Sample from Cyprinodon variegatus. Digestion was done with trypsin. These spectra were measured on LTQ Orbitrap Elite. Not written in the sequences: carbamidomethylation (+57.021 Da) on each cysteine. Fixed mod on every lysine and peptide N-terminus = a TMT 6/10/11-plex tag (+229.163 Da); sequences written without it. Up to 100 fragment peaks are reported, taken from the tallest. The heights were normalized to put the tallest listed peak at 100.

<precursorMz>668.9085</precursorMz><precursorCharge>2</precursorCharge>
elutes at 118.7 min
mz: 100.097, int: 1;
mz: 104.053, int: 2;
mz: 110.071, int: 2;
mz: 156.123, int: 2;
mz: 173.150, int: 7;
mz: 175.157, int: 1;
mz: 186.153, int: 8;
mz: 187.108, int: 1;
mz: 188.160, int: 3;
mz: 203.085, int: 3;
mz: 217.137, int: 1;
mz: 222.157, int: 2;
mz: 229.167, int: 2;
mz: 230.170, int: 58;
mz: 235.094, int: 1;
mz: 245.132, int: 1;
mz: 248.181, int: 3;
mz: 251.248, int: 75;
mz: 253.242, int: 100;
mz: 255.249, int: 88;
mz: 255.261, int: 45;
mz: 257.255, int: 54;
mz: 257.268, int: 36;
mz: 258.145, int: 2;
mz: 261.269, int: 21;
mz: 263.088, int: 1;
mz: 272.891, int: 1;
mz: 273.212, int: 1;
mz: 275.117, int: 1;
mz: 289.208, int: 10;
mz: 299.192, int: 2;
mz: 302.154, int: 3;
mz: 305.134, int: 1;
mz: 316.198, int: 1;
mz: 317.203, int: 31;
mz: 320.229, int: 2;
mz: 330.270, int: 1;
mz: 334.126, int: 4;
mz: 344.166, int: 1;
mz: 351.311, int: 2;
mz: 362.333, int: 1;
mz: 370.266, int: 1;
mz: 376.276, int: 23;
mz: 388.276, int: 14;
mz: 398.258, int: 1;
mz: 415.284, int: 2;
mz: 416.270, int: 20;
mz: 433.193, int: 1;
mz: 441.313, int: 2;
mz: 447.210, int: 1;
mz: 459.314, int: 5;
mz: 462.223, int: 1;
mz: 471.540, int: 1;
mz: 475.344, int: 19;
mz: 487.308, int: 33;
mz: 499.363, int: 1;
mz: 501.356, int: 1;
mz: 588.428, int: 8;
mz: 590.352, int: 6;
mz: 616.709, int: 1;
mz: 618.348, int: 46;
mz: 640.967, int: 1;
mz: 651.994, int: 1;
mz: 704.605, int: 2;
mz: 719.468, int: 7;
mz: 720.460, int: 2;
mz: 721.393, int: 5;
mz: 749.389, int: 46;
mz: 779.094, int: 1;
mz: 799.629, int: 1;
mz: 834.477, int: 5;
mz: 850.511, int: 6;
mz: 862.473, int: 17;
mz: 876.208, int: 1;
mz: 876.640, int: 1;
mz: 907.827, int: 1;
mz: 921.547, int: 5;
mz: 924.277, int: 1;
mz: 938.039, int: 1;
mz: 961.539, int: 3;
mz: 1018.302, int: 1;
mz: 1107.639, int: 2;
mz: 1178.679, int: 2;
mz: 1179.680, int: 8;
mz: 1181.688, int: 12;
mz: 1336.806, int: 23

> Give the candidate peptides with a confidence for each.
SVAMMIVK, 0.99

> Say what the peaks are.
104.053: Imm-M; 230.170: intact tag; 289.208: a1; 302.154: int. VAM; 317.203: b1; 334.126: int. AMM; 376.276: y1; 388.276: a2; 398.258: b2-H2O; 416.270: b2; 433.193: int. VAMM; 447.210: int. AMMI; 459.314: a3; 475.344: y2; 487.308: b3; 588.428: y3; 590.352: a4; 618.348: b4; 719.468: y4; 721.393: a5; 749.389: b5; 834.477: a6; 850.511: y5; 862.473: b6; 921.547: y6; 961.539: b7; 1336.806: precursor

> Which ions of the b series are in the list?
b1, b2, b3, b4, b5, b6 and b7.

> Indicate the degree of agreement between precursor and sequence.
The error is 0.0 ppm, given a calculated m/z of 668.9085.

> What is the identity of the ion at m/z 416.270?
m/z 416.270 is labelled b2, which refers to the first 2 residues (SV), charge 1+.

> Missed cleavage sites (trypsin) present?
Zero missed sites.